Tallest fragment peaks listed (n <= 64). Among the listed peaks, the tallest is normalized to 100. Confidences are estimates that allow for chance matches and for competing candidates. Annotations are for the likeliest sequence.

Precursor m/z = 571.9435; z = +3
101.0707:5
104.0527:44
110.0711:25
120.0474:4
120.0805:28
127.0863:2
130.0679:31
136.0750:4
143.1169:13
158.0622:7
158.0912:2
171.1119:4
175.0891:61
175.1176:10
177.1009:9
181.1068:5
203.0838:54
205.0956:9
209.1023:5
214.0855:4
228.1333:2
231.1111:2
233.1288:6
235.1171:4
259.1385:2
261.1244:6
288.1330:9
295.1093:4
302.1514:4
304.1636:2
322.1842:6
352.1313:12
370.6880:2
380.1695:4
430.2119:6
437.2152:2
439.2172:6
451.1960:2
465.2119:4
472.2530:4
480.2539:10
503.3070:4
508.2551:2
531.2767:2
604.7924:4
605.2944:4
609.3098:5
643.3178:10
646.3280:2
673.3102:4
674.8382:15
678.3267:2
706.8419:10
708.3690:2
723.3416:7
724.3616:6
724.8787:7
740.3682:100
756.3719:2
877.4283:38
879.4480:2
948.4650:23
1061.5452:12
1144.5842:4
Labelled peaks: 104.0527 Imm-M; 110.0711 Imm-H; 120.0805 Imm-F; 136.0750 Imm-Y; 143.1169 int(AV-CO); 158.0912 y1-NH3; 171.1119 int(AV); 175.0891 a2; 175.1176 y1; 177.1009 int(GF-CO); 181.1068 int(AH-CO); 203.0838 b2; 205.0956 int(GF); 209.1023 int(AH); 228.1333 int(AVG); 233.1288 int(M(+15.99)L-CO); 235.1171 int(HP); 259.1385 y2-NH3; 261.1244 int(M(+15.99)L); 295.1093 int(FM(+15.99)); 302.1514 b3; 304.1636 int(VGF); 322.1842 int(LAH); 352.1313 int(GFM(+15.99)); 370.6880 y6++; 430.2119 y7-H2O++; 439.2172 y7++; 451.1960 int(VGFM(+15.99)); 465.2119 int(GFM(+15.99)L); 480.2539 y4; 531.2767 y9++; 604.7924 y10++; 605.2944 y10++ M+1; 643.3178 y5; 646.3280 y11-CH4SO++; 674.8382 y12-CH4SO++; 678.3267 y11++; 706.8419 y12++; 723.3416 y6-NH3; 740.3682 y6; 756.3719 y13++; 877.4283 y7; 948.4650 y8; 1061.5452 y9; 1144.5842 y10-CH4SO
Call: MAVGFM(+15.99)LAHPYGFTR 0.99
Modifications: oxidation on M6; Backbone bonds with an ion: 11 of 14; Measured neutral mass: 1712.809 Da; Order not shown by the fragments: M1-A2, G12-T14

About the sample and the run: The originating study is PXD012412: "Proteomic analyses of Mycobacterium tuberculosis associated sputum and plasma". Species in the dataset: Mycobacterium tuberculosis and Homo sapiens. The sample: extract: FASP tryptic digest. Cleavage enzyme: trypsin. Spectra were recorded on Q Exactive using HCD fragmentation.